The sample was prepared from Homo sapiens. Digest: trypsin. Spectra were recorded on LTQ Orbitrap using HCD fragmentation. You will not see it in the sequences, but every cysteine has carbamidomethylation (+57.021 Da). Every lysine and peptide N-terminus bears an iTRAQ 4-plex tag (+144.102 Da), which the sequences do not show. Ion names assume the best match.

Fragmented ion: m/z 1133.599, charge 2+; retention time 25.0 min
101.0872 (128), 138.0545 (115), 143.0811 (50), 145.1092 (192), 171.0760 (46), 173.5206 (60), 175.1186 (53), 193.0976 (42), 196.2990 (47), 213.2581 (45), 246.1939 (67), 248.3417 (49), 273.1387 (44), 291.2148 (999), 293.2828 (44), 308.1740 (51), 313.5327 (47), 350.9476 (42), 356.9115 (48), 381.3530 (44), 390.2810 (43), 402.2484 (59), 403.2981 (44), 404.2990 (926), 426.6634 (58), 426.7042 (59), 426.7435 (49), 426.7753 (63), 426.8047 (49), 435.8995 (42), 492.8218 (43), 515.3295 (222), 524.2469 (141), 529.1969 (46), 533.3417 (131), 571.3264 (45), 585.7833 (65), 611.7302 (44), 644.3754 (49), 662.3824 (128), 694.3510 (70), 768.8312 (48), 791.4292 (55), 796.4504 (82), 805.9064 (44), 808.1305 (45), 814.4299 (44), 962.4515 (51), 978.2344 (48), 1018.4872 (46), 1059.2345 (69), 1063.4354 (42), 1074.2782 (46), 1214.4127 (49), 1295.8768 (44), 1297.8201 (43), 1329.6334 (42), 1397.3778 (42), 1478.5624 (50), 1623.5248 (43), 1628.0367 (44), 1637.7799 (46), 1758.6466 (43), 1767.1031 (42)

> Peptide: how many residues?
13 residues long.

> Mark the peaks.
145.1092: whole tag
291.2148: y1
308.1740: b1
402.2484: internal-EK
404.2990: y2
515.3295: y3-H2O
524.2469: b3
533.3417: y3
644.3754: y4-H2O
662.3824: y4
694.3510: internal-KYEE
791.4292: y5
796.4504: b4

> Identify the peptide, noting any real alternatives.
YSEKEDKYEEEIK - 99%

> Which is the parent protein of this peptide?
Tropomyosin alpha-4 chain (TPM4, P67936), residues 178 to 190.

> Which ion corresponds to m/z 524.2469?
The signal at m/z 524.2469 is annotated b3: the first 3 residues (YSE), charge 1+.

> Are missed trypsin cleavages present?
2 left uncut: after K4 and K7.